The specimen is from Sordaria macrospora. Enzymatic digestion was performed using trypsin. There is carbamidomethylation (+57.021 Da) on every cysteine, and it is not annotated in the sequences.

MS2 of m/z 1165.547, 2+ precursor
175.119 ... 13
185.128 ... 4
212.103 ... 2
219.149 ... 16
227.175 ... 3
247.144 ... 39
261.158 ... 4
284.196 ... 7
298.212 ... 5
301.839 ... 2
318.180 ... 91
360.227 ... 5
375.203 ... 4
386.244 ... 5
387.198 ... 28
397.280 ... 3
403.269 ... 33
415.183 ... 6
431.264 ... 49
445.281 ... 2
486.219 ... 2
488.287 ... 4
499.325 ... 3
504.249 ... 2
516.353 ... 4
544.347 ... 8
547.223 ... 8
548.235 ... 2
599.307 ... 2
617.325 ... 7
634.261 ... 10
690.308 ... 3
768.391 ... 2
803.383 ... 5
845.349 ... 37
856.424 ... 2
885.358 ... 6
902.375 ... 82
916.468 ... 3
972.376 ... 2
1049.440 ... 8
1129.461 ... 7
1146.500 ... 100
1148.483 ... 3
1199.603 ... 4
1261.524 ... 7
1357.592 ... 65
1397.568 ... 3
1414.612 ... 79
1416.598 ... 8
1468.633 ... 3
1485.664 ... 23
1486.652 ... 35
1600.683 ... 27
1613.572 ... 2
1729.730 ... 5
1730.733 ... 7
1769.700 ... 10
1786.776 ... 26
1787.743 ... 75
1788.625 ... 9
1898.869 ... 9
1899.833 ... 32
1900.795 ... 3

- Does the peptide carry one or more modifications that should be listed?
  No.

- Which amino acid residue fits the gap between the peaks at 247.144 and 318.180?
  The residue mass of alanine (A) is 71.037, which matches the gap of 71.036.

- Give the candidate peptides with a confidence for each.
  FVAIIGEDAGPNPFGPNSCPDR (confident)

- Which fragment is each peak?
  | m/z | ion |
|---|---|
| 175.119 | y1 |
| 185.128 | internal-AI |
| 212.103 | internal-PN |
| 219.149 | a2 |
| 227.175 | internal-II |
| 247.144 | b2 |
| 284.196 | internal-VAI |
| 298.212 | internal-AII |
| 318.180 | b3 |
| 387.198 | y3 |
| 397.280 | internal-VAII |
| 403.269 | a4 |
| 415.183 | internal-IGED |
| 431.264 | b4 |
| 516.353 | a5 |
| 544.347 | b5 |
| 547.223 | y4 |
| 634.261 | y5 |
| 845.349 | y7 |
| 885.358 | y8-NH3 |
| 902.375 | y8 |
| 916.468 | b9 |
| 1049.440 | y9 |
| 1129.461 | y10-NH3 |
| 1146.500 | y10 |
| 1357.592 | y12 |
| 1397.568 | y13-NH3 |
| 1414.612 | y13 |
| 1468.633 | y14-NH3 |
| 1485.664 | y14 |
| 1600.683 | y15 |
| 1729.730 | y16 |
| 1730.733 | y16 isotope |
| 1769.700 | y17-NH3 |
| 1899.833 | y18 |

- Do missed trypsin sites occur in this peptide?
  No missed sites.